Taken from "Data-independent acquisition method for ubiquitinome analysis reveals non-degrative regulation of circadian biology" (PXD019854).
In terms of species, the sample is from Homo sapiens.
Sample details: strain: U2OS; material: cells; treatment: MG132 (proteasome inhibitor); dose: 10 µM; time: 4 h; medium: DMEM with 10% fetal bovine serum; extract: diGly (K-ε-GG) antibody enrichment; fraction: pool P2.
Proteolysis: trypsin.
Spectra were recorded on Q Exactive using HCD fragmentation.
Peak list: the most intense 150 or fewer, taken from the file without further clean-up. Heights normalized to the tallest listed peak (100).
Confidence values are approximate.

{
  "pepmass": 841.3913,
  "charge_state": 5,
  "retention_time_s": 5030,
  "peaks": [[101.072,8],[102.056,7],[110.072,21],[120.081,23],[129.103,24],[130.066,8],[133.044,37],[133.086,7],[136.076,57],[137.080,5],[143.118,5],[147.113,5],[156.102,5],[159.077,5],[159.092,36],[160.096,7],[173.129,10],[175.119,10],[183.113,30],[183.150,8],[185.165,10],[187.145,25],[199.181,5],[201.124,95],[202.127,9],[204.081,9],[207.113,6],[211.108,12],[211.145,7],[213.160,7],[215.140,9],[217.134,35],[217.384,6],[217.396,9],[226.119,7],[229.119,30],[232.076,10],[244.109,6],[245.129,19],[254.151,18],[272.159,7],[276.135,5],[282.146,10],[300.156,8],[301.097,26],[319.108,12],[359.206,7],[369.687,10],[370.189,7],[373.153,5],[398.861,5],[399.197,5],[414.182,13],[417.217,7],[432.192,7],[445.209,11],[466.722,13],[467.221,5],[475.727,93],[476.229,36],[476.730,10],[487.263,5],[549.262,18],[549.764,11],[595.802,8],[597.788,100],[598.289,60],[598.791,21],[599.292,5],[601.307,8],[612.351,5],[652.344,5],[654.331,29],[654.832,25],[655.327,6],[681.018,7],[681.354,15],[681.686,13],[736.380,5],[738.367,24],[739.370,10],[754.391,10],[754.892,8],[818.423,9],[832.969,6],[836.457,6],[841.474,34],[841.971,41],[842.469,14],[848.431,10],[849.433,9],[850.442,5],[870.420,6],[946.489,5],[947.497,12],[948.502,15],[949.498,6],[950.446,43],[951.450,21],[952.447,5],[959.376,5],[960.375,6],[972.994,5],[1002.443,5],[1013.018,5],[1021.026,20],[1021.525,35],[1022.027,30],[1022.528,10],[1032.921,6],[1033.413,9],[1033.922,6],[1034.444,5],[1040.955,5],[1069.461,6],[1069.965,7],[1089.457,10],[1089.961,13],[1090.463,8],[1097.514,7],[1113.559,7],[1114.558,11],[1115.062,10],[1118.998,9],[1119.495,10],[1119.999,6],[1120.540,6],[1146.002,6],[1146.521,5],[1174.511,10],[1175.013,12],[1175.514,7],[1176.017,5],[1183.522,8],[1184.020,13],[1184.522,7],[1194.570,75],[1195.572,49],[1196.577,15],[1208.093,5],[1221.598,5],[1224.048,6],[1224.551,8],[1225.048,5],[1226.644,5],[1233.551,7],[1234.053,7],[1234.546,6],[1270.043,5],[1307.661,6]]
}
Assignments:
175.119	y1
359.206	y3
487.263	y4
601.307	y5
738.367	y6
369.687	y6 2+
950.446	y8
475.727	y8 2+
1097.514	y9
549.262	y9 2+
1194.570	y10
597.788	y10 2+
398.861	y10 3+
1307.661	y11
654.331	y11 2+
754.391	y13 2+
229.119	b2
300.156	b3
1183.522	b20 2+
466.722	y8-H2O 2+
211.108	b2-H2O
282.146	b3-H2O
445.209	b4-H2O
1032.921	b17-H2O 2+
1089.457	b18-H2O 2+
1146.002	b19-H2O 2+
1174.511	b20-H2O 2+
1224.048	b21-H2O 2+
102.056	a1
201.124	a2
272.159	a3
159.077	int(AS)
183.150	int(IP-CO)
204.081	int(C[+57.0215]A-CO)
211.145	int(IP)
217.134	int(PF-CO)
232.076	int(C[+57.0215]A)
245.129	int(PF)
301.097	int(C[+57.0215]AS-H2O)
319.108	int(C[+57.0215]AS)
432.192	int(C[+57.0215]ASI)
101.072	immonium Q
110.072	immonium H
120.081	immonium F
133.044	immonium C(cam)
136.076	immonium Y
137.080	immonium Y isotope
202.127	a2 isotope
370.189	y6 2+ isotope
399.197	y10 3+ isotope
467.221	y8-H2O 2+ isotope
476.229	y8 2+ isotope
476.730	y8 2+ 2nd isotope
549.764	y9 2+ isotope
598.289	y10 2+ isotope
598.791	y10 2+ 2nd isotope
599.292	y10 2+ 3rd isotope
654.832	y11 2+ isotope
655.327	y11 2+ 2nd isotope
739.370	y6 isotope
754.892	y13 2+ isotope
951.450	y8 isotope
952.447	y8 2nd isotope
1089.961	b18-H2O 2+ isotope
1090.463	b18-H2O 2+ 2nd isotope
1175.013	b20-H2O 2+ isotope
1175.514	b20-H2O 2+ 2nd isotope
1176.017	b20-H2O 2+ 3rd isotope
1184.020	b20 2+ isotope
1184.522	b20 2+ 2nd isotope
1195.572	y10 isotope
1196.577	y10 2nd isotope
1224.551	b21-H2O 2+ isotope
1225.048	b21-H2O 2+ 2nd isotope
Candidate: EVAYC[+57.0215]STYTHC[+57.0215]EIHPSM[+15.9949]ILGVC[+57.0215]ASIIPFPDHNQSPR (prob. 90%)
Modifications: carbamidomethylation on C5, carbamidomethylation on C11, oxidation on M17 and carbamidomethylation on C22; Formula: C182H276N50O57S4; Theoretical neutral mass: 4201.9118 Da; Error: +2.0 ppm; Cleavages seen: 13 of 35; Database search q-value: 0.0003; Source protein: DNA-directed RNA polymerase II subunit RPB2 (POLR2B, P30876); Residues: 686-721; Species: Homo sapiens; Observed mass: 4201.920 Da; Order not fixed by the main ion series: E1-V2, Y4-G20, V21-A23, S24-I25, P29-D30, S34-P35